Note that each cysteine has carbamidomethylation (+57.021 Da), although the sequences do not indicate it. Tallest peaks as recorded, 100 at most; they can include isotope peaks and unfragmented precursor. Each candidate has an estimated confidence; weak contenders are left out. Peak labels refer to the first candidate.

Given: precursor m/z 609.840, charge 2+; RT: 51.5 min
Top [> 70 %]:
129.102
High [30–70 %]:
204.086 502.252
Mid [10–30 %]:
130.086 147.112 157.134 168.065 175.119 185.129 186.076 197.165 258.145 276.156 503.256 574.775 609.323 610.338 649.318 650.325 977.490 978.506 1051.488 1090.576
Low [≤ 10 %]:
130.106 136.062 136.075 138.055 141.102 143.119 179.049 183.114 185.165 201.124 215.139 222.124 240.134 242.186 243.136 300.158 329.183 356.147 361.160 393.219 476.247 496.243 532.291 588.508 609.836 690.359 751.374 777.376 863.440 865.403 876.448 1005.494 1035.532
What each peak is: 129.102 y1-H2O, 130.086 y1-NH3, 130.106 y1-H2O+i, 147.112 y1, 242.186 b2, 258.145 y2-H2O, 276.156 y2, 329.183 internal TVQ, 356.147 internal PEE, 476.247 internal TVQF, 502.252 y4, 503.256 y4+i, 609.836 p^2, 649.318 y5, 650.325 y5+i, 777.376 y6, 876.448 y7, 977.490 y8, 1090.576 y9
What it could be:
  KITVQFPEEK (very high)
Modifications: none | Theoretical neutral mass: 1217.6656 Da | Matched intensity: 46% | Protein: NADH-quinone oxidoreductase subunit I (nuoI, Q1LPV5) | Location: 32-41 | Observed mass: 1217.665 Da

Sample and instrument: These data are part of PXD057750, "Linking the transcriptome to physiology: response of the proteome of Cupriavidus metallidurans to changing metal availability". The sample comes from Cupriavidus metallidurans CH34. Sample details: medium: Tris-buffered mineral salt medium with sodium gluconate. Peptides were produced with trypsin as the protease. MS2 spectra: HCD, acquired on Orbitrap Exploris 480.